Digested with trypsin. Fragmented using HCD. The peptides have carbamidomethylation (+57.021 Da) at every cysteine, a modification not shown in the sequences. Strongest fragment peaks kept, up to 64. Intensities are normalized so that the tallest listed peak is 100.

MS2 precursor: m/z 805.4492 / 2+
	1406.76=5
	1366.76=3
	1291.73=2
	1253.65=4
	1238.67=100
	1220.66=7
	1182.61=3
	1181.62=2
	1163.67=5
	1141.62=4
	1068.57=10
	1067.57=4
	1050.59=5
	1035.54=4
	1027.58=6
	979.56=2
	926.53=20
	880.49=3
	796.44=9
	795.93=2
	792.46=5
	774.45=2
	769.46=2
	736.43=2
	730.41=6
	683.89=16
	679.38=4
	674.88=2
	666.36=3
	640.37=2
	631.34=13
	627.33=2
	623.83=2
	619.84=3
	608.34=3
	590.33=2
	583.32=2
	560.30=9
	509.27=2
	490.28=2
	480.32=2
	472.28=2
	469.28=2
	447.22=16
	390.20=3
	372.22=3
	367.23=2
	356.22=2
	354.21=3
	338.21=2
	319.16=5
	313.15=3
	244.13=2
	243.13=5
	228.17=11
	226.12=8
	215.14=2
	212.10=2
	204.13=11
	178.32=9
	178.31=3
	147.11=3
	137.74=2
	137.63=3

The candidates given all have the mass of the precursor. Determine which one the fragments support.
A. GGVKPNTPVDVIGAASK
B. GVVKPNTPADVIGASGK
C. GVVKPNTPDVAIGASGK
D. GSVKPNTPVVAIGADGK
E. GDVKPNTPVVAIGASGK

Answer: D

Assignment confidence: 99%
Peak identities: 147.11 is y1 | 204.13 is y2 | 319.16 is y3 | 390.20 is y4 | 447.22 is y5 | 560.30 is y6 | 631.34 is y7 | 730.41 is y8 | 926.53 is y10 | 1027.58 is y11 | 1141.62 is y12 | 1238.67 is y13 | 619.84 is y13(2+) | 1366.76 is y14 | 683.89 is y14(2+) | 244.13 is b3 | 372.22 is b4 | 469.28 is b5 | 583.32 is b6 | 880.49 is b9 | 979.56 is b10 | 490.28 is b10(2+) | 1050.59 is b11 | 1163.67 is b12 | 1291.73 is b14 | 1406.76 is b15 | 1220.66 is y13-H2O | 674.88 is y14-H2O(2+) | 226.12 is b3-H2O | 354.21 is b4-H2O | 666.36 is b7-H2O | 796.44 is precursor-H2O(2+) | 212.10 is internal-PN | 228.17 is internal-VK | 313.15 is internal-PNT | 367.23 is internal-PVVA | 480.32 is internal-PVVAI | 509.27 is internal-PNTPV | 608.34 is internal-PNTPVV
Likely also present: ELIANPSDKPAPEVK (2+, m/z 804.44): 243.13 is b2 | 356.22 is b3 | 472.28 is y4 | 640.37 is y6 | 1067.57 is y10 | 1181.62 is y11